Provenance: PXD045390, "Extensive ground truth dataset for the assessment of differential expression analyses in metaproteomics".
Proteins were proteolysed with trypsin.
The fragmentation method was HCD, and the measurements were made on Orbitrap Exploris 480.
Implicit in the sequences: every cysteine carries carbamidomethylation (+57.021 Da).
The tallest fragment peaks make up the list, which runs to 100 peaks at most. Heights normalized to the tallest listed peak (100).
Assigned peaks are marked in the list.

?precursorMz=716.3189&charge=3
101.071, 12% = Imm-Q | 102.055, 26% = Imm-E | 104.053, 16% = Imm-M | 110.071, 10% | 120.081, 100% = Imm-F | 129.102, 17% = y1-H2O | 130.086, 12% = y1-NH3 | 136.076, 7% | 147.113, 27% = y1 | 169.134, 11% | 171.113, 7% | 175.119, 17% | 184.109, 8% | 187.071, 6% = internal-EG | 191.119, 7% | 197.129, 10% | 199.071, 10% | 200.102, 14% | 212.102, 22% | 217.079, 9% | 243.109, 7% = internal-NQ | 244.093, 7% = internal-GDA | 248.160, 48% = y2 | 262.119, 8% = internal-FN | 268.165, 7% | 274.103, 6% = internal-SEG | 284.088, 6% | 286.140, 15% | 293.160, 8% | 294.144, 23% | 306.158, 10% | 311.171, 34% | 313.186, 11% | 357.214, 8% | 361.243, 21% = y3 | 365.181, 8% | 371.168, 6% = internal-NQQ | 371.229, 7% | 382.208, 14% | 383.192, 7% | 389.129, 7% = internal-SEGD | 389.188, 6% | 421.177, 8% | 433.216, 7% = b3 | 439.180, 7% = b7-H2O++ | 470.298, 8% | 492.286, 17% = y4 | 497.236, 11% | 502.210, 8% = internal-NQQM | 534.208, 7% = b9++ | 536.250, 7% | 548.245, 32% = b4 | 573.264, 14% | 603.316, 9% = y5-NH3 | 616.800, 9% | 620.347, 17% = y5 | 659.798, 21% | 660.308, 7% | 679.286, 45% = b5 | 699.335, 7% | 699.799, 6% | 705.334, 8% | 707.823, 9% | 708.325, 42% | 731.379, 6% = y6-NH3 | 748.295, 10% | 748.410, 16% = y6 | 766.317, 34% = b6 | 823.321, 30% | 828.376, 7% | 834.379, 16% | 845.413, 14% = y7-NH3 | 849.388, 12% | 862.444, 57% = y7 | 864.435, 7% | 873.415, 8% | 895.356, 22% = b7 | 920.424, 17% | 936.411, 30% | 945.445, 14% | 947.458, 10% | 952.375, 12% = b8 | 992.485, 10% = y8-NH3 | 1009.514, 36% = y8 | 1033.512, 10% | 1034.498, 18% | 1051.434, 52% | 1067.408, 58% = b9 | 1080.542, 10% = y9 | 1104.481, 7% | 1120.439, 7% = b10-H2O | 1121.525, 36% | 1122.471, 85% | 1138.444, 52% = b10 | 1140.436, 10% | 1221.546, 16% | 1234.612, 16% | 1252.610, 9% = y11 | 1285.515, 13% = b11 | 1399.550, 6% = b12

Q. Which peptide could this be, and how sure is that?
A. REFDMSEGDAFNQQMITK
P(correct): 99%

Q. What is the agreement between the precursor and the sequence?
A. The calculated m/z is 716.3226, so the error is -5.2 ppm.

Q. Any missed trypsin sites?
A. It contains 1, located after R1.